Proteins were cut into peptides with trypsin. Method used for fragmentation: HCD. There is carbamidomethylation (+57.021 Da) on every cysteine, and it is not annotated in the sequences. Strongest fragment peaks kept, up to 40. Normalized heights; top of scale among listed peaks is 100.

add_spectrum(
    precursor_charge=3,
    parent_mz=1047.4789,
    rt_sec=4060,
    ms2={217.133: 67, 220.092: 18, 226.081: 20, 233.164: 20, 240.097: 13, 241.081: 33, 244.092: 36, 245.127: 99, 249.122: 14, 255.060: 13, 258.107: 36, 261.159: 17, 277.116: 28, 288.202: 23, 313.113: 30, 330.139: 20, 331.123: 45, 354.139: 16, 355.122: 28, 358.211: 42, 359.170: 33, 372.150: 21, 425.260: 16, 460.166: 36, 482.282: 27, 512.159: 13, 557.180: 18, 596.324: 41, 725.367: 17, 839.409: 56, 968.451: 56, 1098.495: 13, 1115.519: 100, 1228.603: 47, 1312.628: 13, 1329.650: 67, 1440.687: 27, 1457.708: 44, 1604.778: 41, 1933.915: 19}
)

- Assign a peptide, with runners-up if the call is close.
  SDQENPFIFESNQFQTLFENENGHIR, 0.99

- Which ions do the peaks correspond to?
  288.202 y2 +IR, 425.260 y3 +H, 482.282 y4 +G, 596.324 y5 +N, 725.367 y6 +E, 839.409 y7 +N, 968.451 y8 +E, 1115.519 y9 +F, 1228.603 y10 +L, 1329.650 y11 +T, 1457.708 y12 +Q, 1604.778 y13 +F, 1933.915 y16 +SNQ, 331.123 b3 +SDQ, 460.166 b4 +E, 1098.495 y9-NH3, 1312.628 y11-NH3, 1440.687 y12-NH3, 313.113 b3-H2O, 557.180 b5-NH3, 217.133 PF-CO internal, 233.164 FI-CO internal, 240.097 QE-H2O internal, 244.092 DQ internal, 245.127 PF internal, 249.122 FE-CO internal, 258.107 QE internal, 261.159 FI internal, 277.116 FE internal, 330.139 SNQ internal, 354.139 QEN-H2O internal, 358.211 PFI internal, 359.170 NPF internal, 372.150 QEN internal

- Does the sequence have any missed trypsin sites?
  Missed sites: 0.

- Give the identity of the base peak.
  m/z 1115.519 represents y9, namely the last 9 residues (FENENGHIR), charge 1+.